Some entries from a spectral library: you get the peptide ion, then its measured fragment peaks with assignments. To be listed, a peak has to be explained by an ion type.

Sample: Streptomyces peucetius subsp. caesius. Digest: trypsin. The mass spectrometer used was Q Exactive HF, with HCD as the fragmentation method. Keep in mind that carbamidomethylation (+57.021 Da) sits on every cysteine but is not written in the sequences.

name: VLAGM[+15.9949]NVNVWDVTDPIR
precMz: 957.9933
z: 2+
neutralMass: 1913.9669
(159.092 14) <immonium W>|(175.119 22) <y1>|(185.165 18) <a2>|(201.123 7) <int VT>|(213.160 19) <b2>|(276.101 7) <int AGM[+15.9949]>|
(368.230 8) <y3-NH3>|(385.256 100) <y3>|(585.267 8) <b6-NH3>|(601.330 12) <y5>|(700.402 19) <y6>|(815.430 28) <y7>|
(1001.502 55) <y8>|(1197.582 10) <b11-H2O>|(1214.618 58) <y10>|(1313.677 11) <y11>|(1314.691 11) <y11+i>|(1427.731 20) <y12>|
(1638.823 7) <y15-CH4SO>
Probability: 99%

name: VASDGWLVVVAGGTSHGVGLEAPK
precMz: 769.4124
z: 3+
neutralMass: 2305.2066
(159.078 15) <int AS>|(159.092 47) <immonium W>|(169.097 24) <int AP>|(171.113 73) <b2>|(171.150 27) <int VV-CO>|(185.166 27) <int LV-CO>|
(199.145 46) <int VV>|(213.160 39) <int LV>|(226.155 25) <y2-H2O>|(240.135 21) <b3-H2O>|(244.109 29) <int GW>|(244.165 100) <y2>|
(258.145 12) <b3>|(312.228 33) <int LVV>|(315.206 32) <y3>|(357.195 27) <int GWL>|(359.138 22) <int DGW>|(446.166 15) <int SDGW>|
(456.262 19) <int GWLV>|(598.271 13) <b6-H2O>|(605.317 28) <y13²⁺>|(614.352 24) <y6>|(640.832 35) <y14²⁺>|(690.368 42) <y15²⁺>|
(711.351 16) <b7-H2O>|(729.361 12) <b7>|(739.897 36) <y16²⁺>|(740.402 38) <y16²⁺+i>|(789.433 23) <y17²⁺>|(845.981 19) <y18²⁺>|
(907.496 20) <y9>|(994.537 20) <y10>|(1152.597 19) <y12>|(1209.625 66) <y13>|(1280.667 62) <y14>|(1379.726 50) <y15>|
(1478.778 31) <y16>
Probability: 99%

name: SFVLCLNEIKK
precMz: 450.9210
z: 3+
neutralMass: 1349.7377
(102.055 4) <immonium E>|(120.081 48) <immonium F>|(129.102 43) <y1-H2O>|(130.086 5) <y1-NH3>|(133.043 9) <immonium C(cam)>|(147.113 11) <y1>|
(207.113 100) <a2>|(235.108 20) <b2>|(275.208 7) <y2>|(334.177 4) <b3>|(357.178 9) <int LNE>|(373.189 4) <int VLC>|
(388.164 3) <int CLN>|(452.749 9) <y7²⁺>|(509.291 9) <y8²⁺>|(517.207 8) <int CLNE>|(631.380 6) <y5>|(744.460 14) <y6>|
(904.494 23) <y7>|(1017.581 4) <y8>
Probability: 99%

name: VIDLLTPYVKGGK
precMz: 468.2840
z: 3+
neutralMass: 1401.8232
(129.102 32) <y1-H2O>|(130.086 5) <y1-NH3>|(136.076 11) <immonium Y>|(147.113 6) <y1>|(185.165 100) <a2>|(186.123 4) <y2-H2O>|
(187.145 9) <int LT-CO>|(197.128 7) <int LT-H2O>|(199.180 9) <int LL-CO>|(201.124 77) <int ID-CO>|(213.160 23) <b2>|(215.140 19) <int LT>|
(227.176 7) <int LL>|(228.172 7) <int VK>|(229.118 60) <int ID>|(233.129 11) <int PY-CO>|(261.123 21) <int PY>|(261.156 16) <y3>|
(328.187 13) <b3>|(342.204 22) <int IDL>|(360.189 11) <int PYV>|(362.171 5) <int TPY>|(371.239 6) <y4-H2O>|(374.722 21) <y7²⁺>|
(389.251 22) <y4>|(425.244 10) <y8²⁺>|(441.267 4) <b4>|(443.248 6) <int DLLT>|(461.240 7) <int TPYV>|(488.323 14) <y5>|
(651.379 11) <y6>|(748.436 73) <y7>|(831.470 4) <y8-H2O>|(849.481 22) <y8>|(962.560 8) <y9>
Probability: 99%

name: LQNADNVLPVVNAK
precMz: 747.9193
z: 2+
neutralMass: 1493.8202
(129.103 35) <y1-H2O>|(130.086 6) <y1-NH3>|(147.113 11) <y1>|(158.093 8) <int NA-CO>|(169.134 6) <int PV-CO>|(186.087 11) <int NA>|
(186.123 4) <int NV-CO>|(197.129 12) <int PV>|(214.119 4) <int NV>|(218.150 13) <y2>|(225.123 21) <b2-NH3>|(230.077 5) <int DN>|
(242.150 56) <b2>|(243.109 7) <int QN>|(296.198 9) <int PVV>|(301.114 5) <int NAD>|(310.212 5) <int VLP>|(315.170 10) <y3-NH3>|
(329.146 5) <int DNV>|(332.193 28) <y3>|(356.194 15) <b3>|(410.244 9) <int PVVN>|(414.235 5) <y4-NH3>|(415.157 5) <int NADN>|
(427.231 4) <b4>|(431.263 23) <y4>|(481.280 11) <int PVVNA>|(610.358 6) <y6-NH3>|(627.384 100) <y6>|(639.271 7) <b6-NH3>|
(682.370 4) <y13-H2O²⁺>|(738.344 4) <b7-NH3>|(740.469 45) <y7>|(839.544 10) <y8>|(953.583 11) <y9>|(1068.611 15) <y10>|
(1139.652 8) <y11>|(1253.683 17) <y12>
Probability: 99%